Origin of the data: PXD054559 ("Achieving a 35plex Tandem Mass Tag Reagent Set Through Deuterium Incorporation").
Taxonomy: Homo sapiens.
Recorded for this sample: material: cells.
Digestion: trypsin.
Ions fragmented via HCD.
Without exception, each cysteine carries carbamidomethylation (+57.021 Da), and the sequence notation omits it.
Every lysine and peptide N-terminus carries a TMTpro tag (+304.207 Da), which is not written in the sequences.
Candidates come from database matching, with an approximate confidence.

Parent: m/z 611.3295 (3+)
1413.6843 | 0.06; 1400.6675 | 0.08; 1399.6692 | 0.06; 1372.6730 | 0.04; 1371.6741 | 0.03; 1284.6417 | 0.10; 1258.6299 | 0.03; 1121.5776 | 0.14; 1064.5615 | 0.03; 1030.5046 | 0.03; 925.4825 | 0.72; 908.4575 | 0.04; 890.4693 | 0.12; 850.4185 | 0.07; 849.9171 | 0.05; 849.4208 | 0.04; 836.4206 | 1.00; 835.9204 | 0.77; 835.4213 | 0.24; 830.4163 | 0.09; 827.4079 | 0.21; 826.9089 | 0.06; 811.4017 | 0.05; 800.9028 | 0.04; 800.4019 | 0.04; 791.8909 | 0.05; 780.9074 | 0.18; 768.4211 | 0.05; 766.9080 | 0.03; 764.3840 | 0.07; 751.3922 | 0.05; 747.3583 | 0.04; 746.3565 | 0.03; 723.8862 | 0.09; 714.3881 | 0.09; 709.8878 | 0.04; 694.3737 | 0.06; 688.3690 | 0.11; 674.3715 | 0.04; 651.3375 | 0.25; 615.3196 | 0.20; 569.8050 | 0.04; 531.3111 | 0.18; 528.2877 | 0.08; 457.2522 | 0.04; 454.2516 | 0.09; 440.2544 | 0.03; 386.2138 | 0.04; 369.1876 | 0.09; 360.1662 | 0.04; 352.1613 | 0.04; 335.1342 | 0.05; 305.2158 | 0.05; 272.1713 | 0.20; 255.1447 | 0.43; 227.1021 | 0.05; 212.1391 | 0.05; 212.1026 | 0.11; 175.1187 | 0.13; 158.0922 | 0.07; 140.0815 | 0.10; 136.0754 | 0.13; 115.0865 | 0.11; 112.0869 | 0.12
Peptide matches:
* PEYGRPNVSAANPR, probability 99%
PTMs: only the fixed ones; Elemental formula: C73[13C]7H127N23[15N]2O24; Calculated mass: 1830.9661 Da; Error: +0.3 ppm; Intensity explained: 52%; Cleavages seen: 11 of 13; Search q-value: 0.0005; Protein match: Valine--tRNA ligase (VARS1, P26640)
Identified fragments:
925.48 y9
255.14 y2-17
651.34 y12(2+)
615.32 y6
272.17 y2
531.31 b2
780.91 b12(2+)
1121.58 y11-17
175.12 y1
136.08 imm(Y)
890.47 b5-17
112.09 imm(R-17)
212.10 int. PN
688.37 b10(2+)
1284.64 y12-17
723.89 b11(2+)
714.39 y7
369.19 y3-17
454.25 b5(2+)
528.29 y5
158.09 y1-17
1413.68 y13-17
694.37 b3
811.40 y8-17
751.39 b4
305.22 tag ion
908.46 y9-17
457.25 y4
569.81 y11(2+)
386.21 y3
1064.56 y10-17